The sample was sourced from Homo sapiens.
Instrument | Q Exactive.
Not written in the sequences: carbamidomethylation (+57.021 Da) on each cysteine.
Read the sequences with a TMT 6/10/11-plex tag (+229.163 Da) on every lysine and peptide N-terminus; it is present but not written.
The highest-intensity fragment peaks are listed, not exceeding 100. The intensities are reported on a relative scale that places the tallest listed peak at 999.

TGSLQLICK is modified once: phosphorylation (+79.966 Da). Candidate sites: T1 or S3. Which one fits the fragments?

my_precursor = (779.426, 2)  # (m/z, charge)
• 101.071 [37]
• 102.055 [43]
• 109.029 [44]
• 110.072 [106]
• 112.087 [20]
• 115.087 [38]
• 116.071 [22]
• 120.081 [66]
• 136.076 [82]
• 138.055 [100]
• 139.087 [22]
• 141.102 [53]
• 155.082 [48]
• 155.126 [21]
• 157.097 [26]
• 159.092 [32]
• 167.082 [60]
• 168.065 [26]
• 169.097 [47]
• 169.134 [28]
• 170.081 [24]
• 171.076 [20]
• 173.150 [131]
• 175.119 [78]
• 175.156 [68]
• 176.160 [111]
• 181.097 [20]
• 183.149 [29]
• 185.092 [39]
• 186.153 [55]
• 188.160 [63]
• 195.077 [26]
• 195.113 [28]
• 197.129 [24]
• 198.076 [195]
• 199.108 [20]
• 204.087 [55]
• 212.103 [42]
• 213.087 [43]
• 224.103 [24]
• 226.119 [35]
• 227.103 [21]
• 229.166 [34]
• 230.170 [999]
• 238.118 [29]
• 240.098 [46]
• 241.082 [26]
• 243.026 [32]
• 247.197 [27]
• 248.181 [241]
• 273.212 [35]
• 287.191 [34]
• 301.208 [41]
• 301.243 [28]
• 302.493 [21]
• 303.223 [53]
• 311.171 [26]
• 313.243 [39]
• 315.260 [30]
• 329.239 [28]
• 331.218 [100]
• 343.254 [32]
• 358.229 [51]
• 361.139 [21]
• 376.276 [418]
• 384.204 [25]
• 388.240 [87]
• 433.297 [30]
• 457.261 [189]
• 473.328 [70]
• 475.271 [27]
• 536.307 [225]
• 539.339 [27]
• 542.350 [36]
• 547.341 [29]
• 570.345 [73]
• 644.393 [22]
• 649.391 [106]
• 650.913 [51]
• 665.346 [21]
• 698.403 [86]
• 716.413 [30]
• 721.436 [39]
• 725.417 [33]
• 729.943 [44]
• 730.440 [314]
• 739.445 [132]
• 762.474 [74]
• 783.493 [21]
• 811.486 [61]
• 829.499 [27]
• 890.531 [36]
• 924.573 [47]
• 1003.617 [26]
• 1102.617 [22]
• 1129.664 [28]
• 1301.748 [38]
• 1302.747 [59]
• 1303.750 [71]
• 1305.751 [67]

Supporting ion data: b_1 at 331.218 and b_2 at 388.240. Fit: S3, not T1. Assigned site S3: TGS(+79.97)LQLICK.

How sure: confident
Fragment matches:
y_1	376.28
y_2	536.31
y_3	649.39
y_4	762.47
y_5	890.53
y_6	1003.62
b_1	331.22
b_2	388.24
y_8-H3PO4	1129.66
b_3-H3PO4	457.26
b_4-H3PO4	570.35
b_5-H3PO4	698.40
b_6-H3PO4	811.49
b_7-H3PO4	924.57
a_1	303.22
parent-H3PO4^2+	730.44
imm(Q)	101.07
tag ion	230.17